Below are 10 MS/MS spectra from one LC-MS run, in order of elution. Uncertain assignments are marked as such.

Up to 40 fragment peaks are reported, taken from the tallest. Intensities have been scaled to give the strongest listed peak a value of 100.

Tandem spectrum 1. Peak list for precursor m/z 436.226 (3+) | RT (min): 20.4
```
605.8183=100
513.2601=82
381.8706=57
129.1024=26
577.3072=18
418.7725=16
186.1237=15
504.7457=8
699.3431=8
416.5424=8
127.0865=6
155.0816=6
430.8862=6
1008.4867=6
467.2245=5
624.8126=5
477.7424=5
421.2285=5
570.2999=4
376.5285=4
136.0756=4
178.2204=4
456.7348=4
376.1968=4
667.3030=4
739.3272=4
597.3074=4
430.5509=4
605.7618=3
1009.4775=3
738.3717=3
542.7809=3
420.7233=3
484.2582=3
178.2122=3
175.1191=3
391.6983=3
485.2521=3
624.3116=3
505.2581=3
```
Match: RQRAQAEERY
Conf.: low, 60%
Measured neutral mass: 1305.656 Da
Explained peaks: Y immonium (136.0756), b7^2 (420.7233), parent-17^3 (430.5509), y3 (467.2245), b8^2 (485.2521), y5 (667.3030)

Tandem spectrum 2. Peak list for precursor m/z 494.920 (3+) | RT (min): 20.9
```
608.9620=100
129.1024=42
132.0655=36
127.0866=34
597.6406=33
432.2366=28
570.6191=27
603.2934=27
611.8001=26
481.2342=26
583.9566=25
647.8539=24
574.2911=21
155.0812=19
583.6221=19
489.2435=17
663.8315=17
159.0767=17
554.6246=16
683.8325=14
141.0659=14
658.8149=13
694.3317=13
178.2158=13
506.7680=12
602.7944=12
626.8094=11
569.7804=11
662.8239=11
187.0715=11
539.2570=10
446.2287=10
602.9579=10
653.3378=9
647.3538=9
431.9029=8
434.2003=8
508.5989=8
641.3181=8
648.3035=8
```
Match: unidentified
Measured neutral mass: 1481.738 Da

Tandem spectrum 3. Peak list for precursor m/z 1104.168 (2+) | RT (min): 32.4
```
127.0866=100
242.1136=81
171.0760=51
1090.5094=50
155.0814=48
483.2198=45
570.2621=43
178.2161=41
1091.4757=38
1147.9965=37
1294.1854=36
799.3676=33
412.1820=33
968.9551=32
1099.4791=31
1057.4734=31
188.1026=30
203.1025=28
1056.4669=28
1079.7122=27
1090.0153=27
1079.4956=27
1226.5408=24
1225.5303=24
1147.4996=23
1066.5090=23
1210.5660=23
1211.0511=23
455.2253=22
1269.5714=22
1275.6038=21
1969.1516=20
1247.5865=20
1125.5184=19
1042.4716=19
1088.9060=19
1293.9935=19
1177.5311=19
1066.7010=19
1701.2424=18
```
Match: no confident match
Measured neutral mass: 2206.321 Da

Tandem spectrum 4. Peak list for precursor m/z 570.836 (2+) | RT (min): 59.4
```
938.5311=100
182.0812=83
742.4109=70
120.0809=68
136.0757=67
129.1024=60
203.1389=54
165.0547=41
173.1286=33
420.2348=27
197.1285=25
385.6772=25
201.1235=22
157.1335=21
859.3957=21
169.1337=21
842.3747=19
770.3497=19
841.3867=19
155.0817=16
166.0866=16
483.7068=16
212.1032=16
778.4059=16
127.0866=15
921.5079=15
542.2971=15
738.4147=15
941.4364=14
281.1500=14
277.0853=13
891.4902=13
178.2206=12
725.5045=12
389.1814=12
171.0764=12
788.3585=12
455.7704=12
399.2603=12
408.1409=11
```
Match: SLKVANEPVLA
Conf.: high, 85%
Matched intensity: 31%
Source protein: Delta-1-pyrroline-5-carboxylate dehydrogenase, mitochondrial (ALDH4A1, P30038)
Protein positions: 29-39
Measured neutral mass: 1139.657 Da
Stretches of unproven order: S1-L2, K3-E7, L10-A11
Explained peaks: a2 (173.1286), b2 (201.1235), y2 (203.1389), y4 (399.2603), b8^2 (420.2348), b7 (742.4109), b9-17 (921.5079), b9 (938.5311)

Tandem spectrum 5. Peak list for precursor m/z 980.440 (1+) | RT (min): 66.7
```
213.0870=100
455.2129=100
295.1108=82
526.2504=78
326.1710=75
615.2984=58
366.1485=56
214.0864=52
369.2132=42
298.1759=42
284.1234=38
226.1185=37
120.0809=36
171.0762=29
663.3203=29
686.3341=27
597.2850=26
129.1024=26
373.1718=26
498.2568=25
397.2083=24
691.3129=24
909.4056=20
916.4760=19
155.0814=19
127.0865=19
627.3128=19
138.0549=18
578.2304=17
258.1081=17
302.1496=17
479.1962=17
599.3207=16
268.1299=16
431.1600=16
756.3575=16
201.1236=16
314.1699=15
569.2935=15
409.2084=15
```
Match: FM[Oxidation]APDIEAA
Conf.: high, 90%
Matched intensity: 56%
Source protein: Histidine ammonia-lyase (HAL, P42357)
Protein positions: 595-603
Measured neutral mass: 979.433 Da
Stretches of unproven order: F1-M2, P4-D5, E7-A9
Explained peaks: F immonium (120.0809), int APD (284.1234), b2 (295.1108), b3-64 (302.1496), int IEA (314.1699), int PDI (326.1710), b3 (366.1485), int APDI (397.2083), int M[Oxidation]APD (431.1600), int PDIE (455.2129), int PDIEA (526.2504), b5 (578.2304), y6-18 (597.2850), y6 (615.2984), b6-64 (627.3128), a6 (663.3203), y7 (686.3341), b6 (691.3129), b7-64 (756.3575)

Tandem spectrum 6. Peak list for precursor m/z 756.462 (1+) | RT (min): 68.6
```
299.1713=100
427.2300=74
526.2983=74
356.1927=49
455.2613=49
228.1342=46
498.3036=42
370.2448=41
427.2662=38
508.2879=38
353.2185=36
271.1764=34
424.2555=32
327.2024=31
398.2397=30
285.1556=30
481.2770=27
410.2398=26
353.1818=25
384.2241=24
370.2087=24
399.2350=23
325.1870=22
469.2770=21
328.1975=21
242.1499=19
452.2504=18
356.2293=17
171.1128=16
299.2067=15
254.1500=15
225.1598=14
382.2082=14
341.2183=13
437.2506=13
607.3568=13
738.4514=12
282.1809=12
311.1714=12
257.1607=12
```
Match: VAAGVGAVL
Conf.: high, 95%
Matched intensity: 55%
Source protein: Stabilin-1 (STAB1, Q9NY15)
Protein positions: 2476-2484
Measured neutral mass: 755.455 Da
Stretches of unproven order: V1-A2, V8-L9
Explained peaks: b2 (171.1128), int AGV (228.1342), b3 (242.1499), a4 (271.1764), int AGVG (285.1556), b4 (299.1713), int VGAV (327.2024), y4-18 (341.2183), a5 (370.2448), b5 (398.2397), a6 (427.2662), b6-18 (437.2506), b6 (455.2613), a7 (498.3036), b7-18 (508.2879), b7 (526.2983), b8-18 (607.3568), parent-18 (738.4514)

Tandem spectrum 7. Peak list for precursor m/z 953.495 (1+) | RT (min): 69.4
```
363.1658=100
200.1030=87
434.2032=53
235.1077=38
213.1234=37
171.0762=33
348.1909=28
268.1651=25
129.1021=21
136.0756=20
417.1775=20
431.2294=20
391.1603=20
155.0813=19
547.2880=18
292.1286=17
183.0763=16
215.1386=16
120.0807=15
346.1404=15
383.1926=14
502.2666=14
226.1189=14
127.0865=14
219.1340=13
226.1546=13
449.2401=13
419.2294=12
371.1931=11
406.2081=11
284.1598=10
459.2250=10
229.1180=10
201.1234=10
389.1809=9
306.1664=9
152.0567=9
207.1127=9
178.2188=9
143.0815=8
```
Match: AQYALTSSL
Conf.: high, 95%
Matched intensity: 45%
Source protein: Tenascin-X (TNXB, P22105)
Protein positions: 4-12
Measured neutral mass: 952.488 Da
Stretches of unproven order: A1-Q2, S8-L9
Explained peaks: Y immonium (136.0756), b2 (200.1030), y2-18 (201.1234), y2 (219.1340), y3 (306.1664), int YAL (348.1909), b3 (363.1658), a4 (406.2081), b4-17 (417.1775), b4 (434.2032), int YALT (449.2401), b5 (547.2880)

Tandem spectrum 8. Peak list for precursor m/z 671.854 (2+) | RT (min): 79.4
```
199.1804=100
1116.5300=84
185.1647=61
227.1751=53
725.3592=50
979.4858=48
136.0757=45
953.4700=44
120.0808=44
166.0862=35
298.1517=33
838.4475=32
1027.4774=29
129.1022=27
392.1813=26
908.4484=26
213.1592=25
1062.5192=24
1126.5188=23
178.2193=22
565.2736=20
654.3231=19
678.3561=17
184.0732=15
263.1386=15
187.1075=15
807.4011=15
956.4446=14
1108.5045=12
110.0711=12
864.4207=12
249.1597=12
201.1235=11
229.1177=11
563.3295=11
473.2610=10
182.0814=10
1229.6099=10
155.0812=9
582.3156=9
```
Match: LLYDLADQLHAA
Conf.: very high, 99%
Matched intensity: 49%
Source protein: Electron transfer flavoprotein subunit alpha, mitochondrial (ETFA, P13804)
Protein positions: 233-244
Measured neutral mass: 1341.693 Da
Stretches of unproven order: D7-L9, H10-A12
Explained peaks: H immonium (110.0711), Y immonium (136.0757), a2 (199.1804), int DL-28 (201.1235), b2 (227.1751), int DL (229.1177), y3 (298.1517), int LYD (392.1813), y6 (654.3231), y7 (725.3592), y8 (838.4475), y9 (953.4700), y10 (1116.5300), y11 (1229.6099)

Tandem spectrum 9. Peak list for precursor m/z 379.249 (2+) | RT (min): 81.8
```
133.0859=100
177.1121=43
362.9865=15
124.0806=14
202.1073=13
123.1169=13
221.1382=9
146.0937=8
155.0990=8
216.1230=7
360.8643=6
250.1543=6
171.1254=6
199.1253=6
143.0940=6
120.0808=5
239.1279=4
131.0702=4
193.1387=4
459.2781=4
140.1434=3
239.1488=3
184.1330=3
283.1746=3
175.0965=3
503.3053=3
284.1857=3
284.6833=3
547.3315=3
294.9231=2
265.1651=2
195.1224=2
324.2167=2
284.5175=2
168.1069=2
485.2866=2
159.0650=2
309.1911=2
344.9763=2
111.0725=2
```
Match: not identified
Measured neutral mass: 756.483 Da

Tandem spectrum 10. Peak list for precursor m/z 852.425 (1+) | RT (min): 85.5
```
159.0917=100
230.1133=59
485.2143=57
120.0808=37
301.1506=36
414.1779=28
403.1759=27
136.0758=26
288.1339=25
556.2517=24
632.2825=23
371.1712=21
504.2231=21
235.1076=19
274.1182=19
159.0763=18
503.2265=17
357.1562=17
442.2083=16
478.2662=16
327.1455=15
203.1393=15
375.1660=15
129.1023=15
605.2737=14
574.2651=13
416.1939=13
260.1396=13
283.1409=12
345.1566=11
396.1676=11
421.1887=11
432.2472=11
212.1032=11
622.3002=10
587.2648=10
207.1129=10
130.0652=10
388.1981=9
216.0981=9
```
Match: FSWTGAAL
Conf.: low, 55%
Alternatives: TGAAWYLA, very low, 25%
Measured neutral mass: 851.418 Da
Explained peaks, taking the likeliest candidate: F immonium (120.0808), W immonium (159.0917), y2 (203.1393), a2 (207.1129), int TGA-18 (212.1032), int TGA (230.1133), b2 (235.1076), int TGAA (301.1506), int WTG-18 (327.1455), int WTG (345.1566), int SWT-18 (357.1562), int SWT (375.1660), int WTGA (416.1939), b3 (421.1887), y5 (432.2472), b4-18 (504.2231), b6-18 (632.2825)

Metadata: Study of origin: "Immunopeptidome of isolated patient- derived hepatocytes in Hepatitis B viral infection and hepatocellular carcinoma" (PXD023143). Sampled organism(s): Homo sapiens. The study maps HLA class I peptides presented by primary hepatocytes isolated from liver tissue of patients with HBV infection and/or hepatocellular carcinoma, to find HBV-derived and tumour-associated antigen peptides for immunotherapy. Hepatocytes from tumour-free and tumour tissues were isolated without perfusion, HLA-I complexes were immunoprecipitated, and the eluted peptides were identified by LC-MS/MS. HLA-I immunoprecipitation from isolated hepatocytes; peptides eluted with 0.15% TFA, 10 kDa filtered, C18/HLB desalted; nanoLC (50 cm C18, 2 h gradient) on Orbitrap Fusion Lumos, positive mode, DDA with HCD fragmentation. Sample details: extract: HLA-I bound peptides (immunoprecipitation). Digestion: none; peptides measured without protease treatment. Mass spectrometer Orbitrap Fusion Lumos, fragmentation HCD.